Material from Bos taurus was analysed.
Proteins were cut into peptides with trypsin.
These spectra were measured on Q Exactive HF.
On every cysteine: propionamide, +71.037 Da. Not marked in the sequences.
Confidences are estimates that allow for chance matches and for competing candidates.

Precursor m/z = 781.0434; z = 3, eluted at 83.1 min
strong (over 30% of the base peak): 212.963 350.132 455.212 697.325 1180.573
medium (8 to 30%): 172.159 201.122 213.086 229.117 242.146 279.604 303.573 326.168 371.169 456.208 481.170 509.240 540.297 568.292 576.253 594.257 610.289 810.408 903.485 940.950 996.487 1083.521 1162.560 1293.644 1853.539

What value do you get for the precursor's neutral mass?
Computed: 2340.108 Da. Method: (m/z − 1.00728) × 3.

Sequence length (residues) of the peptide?
Residues: 20.

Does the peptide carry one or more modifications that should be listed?
The answer is no.

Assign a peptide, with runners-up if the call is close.
1. SDFMLPDLELPSWLSTGNYR (99%)

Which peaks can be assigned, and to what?
509.240 (y4); 610.289 (y5); 697.325 (y6); 810.408 (y7); 996.487 (y8); 1083.521 (y9); 1180.573 (y10); 1293.644 (y11); 350.132 (b3); 481.170 (b4); 594.257 (b5); 1162.560 (y10-H2O); 576.253 (b5-H2O); 201.122 (internal LS); 213.086 (internal PD); 229.117 (internal DL); 326.168 (internal LPD); 371.169 (internal PSW); 455.212 (internal PDLE); 568.292 (internal PDLEL)

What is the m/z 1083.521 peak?
The ion y9 accounts for m/z 1083.521: the last 9 residues (SWLSTGNYR), charge 1+.